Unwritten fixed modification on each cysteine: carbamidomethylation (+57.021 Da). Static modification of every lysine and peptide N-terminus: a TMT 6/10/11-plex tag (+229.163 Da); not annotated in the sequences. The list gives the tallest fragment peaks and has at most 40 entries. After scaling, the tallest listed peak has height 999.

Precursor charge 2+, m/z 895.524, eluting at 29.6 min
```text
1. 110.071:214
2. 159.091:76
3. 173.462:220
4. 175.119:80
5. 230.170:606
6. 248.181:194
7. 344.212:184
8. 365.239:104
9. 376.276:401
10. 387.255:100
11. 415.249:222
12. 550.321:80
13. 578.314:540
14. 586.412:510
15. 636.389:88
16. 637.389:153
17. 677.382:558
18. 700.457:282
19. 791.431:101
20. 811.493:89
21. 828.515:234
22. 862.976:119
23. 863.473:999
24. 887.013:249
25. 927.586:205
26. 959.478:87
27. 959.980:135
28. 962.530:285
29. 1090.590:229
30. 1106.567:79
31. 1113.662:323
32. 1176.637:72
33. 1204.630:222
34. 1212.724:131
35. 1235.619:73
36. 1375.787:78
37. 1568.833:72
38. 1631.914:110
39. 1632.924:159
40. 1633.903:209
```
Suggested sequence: NAYVWVQNPLK [99%]
Modified residues: only the fixed ones
Elemental formula: C79[13C]8H134N18[15N]2O20
Calculated mass: 1789.0292 Da
Source protein: Epididymal secretory protein E3-beta (EDDM3B, P56851)
Taxon: Homo sapiens
What each peak is:
```text
1. 110.071:214 (?)
2. 159.091:76 (W immonium)
3. 173.462:220 (?)
4. 175.119:80 (?)
5. 230.170:606 (intact tag)
6. 248.181:194 (?)
7. 344.212:184 (b1)
8. 365.239:104 (?)
9. 376.276:401 (y1)
10. 387.255:100 (a2)
11. 415.249:222 (b2)
12. 550.321:80 (a3)
13. 578.314:540 (b3)
14. 586.412:510 (y3)
15. 636.389:88 (?)
16. 637.389:153 (?)
17. 677.382:558 (b4)
18. 700.457:282 (y4)
19. 791.431:101 (?)
20. 811.493:89 (y5-NH3)
21. 828.515:234 (y5)
22. 862.976:119 (?)
23. 863.473:999 (?)
24. 887.013:249 (precursor-NH3++)
25. 927.586:205 (y6)
26. 959.478:87 (?)
27. 959.980:135 (?)
28. 962.530:285 (b6)
29. 1090.590:229 (b7)
30. 1106.567:79 (?)
31. 1113.662:323 (y7)
32. 1176.637:72 (a8)
33. 1204.630:222 (b8)
34. 1212.724:131 (y8)
35. 1235.619:73 (?)
36. 1375.787:78 (y9)
37. 1568.833:72 (?)
38. 1631.914:110 (?)
39. 1632.924:159 (?)
40. 1633.903:209 (?)
```

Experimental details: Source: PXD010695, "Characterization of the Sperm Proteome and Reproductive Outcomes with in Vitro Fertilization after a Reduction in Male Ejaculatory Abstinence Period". Source species: Homo sapiens. Conditions of this sample: material: sperm from semen; clinical group: normal. Proteolytic enzyme: trypsin. Which instrument and fragmentation? Orbitrap Fusion and HCD.